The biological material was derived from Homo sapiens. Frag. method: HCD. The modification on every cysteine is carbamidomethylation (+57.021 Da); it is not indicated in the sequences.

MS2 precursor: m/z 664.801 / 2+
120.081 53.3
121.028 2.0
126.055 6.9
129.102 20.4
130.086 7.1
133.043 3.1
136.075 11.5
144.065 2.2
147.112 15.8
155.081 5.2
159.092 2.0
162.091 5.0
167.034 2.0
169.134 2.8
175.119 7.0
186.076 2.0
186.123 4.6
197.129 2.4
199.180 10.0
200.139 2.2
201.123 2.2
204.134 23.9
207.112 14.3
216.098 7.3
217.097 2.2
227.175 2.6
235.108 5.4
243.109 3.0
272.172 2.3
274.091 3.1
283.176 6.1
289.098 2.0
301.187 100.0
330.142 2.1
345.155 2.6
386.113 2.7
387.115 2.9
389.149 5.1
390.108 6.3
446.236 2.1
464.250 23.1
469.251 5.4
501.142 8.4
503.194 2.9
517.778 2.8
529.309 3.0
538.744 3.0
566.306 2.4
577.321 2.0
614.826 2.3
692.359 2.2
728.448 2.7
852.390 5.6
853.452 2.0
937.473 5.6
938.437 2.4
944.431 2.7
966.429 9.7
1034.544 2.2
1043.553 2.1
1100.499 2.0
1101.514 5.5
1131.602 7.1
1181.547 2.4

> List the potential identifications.
FSQNCDIYPGK
Confidence in the match: firm
Other possibilities: nothing close

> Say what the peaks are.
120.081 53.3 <immonium F>
121.028 2.0 <?>
126.055 6.9 <?>
129.102 20.4 <y1-H2O>
130.086 7.1 <y1-NH3>
133.043 3.1 <immonium C(cam)>
136.075 11.5 <immonium Y>
144.065 2.2 <?>
147.112 15.8 <y1>
155.081 5.2 <internal PG>
159.092 2.0 <?>
162.091 5.0 <?>
167.034 2.0 <?>
169.134 2.8 <?>
175.119 7.0 <?>
186.076 2.0 <?>
186.123 4.6 <y2-H2O>
197.129 2.4 <?>
199.180 10.0 <?>
200.139 2.2 <?>
201.123 2.2 <?>
204.134 23.9 <y2>
207.112 14.3 <a2>
216.098 7.3 <internal SQ>
217.097 2.2 <b2-H2O>
227.175 2.6 <?>
235.108 5.4 <b2>
243.109 3.0 <internal QN>
272.172 2.3 <?>
274.091 3.1 <?>
283.176 6.1 <y3-H2O>
289.098 2.0 <?>
301.187 100.0 <y3>
330.142 2.1 <internal SQN>
345.155 2.6 <b3-H2O>
386.113 2.7 <?>
387.115 2.9 <?>
389.149 5.1 <internal CDI>
390.108 6.3 <internal NCD>
446.236 2.1 <y4-H2O>
464.250 23.1 <y4>
469.251 5.4 <?>
501.142 8.4 <?>
503.194 2.9 <internal NCDI>
517.778 2.8 <?>
529.309 3.0 <?>
538.744 3.0 <y9-H2O++>
566.306 2.4 <?>
577.321 2.0 <?>
614.826 2.3 <?>
692.359 2.2 <y6>
728.448 2.7 <?>
852.390 5.6 <y7>
853.452 2.0 <?>
937.473 5.6 <?>
938.437 2.4 <?>
944.431 2.7 <?>
966.429 9.7 <y8>
1034.544 2.2 <?>
1043.553 2.1 <?>
1100.499 2.0 <?>
1101.514 5.5 <?>
1131.602 7.1 <?>
1181.547 2.4 <?>

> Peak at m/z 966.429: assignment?
m/z 966.429 represents y8, namely the last 8 residues (NCDIYPGK), charge 1+.

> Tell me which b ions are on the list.
b2.

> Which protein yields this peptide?
Kininogen-1 (KNG1, P01042), residues 244 to 254.

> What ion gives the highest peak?
m/z 301.187 corresponds to y3, i.e. the last 3 residues (PGK), charge 1+.